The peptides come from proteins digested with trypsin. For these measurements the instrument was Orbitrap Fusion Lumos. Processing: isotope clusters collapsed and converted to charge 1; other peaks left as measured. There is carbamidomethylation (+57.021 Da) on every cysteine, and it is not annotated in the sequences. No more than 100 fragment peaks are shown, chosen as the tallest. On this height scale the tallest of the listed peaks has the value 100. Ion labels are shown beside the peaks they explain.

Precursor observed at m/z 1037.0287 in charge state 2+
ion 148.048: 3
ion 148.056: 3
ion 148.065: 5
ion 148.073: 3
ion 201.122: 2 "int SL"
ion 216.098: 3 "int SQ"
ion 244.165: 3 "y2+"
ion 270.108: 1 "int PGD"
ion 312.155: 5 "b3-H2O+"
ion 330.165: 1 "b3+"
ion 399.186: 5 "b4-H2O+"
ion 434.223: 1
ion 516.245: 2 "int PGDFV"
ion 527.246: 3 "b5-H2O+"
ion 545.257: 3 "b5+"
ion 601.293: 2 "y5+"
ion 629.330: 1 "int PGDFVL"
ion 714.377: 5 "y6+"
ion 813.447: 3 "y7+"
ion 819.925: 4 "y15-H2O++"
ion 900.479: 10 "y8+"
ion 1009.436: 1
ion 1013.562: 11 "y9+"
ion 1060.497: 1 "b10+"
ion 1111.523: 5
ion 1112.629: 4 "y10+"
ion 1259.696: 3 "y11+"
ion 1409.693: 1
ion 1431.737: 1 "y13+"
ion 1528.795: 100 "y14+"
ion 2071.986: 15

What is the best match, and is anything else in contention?
ESLSQPGDFVLSVLNDQPK
Est. probability: 99%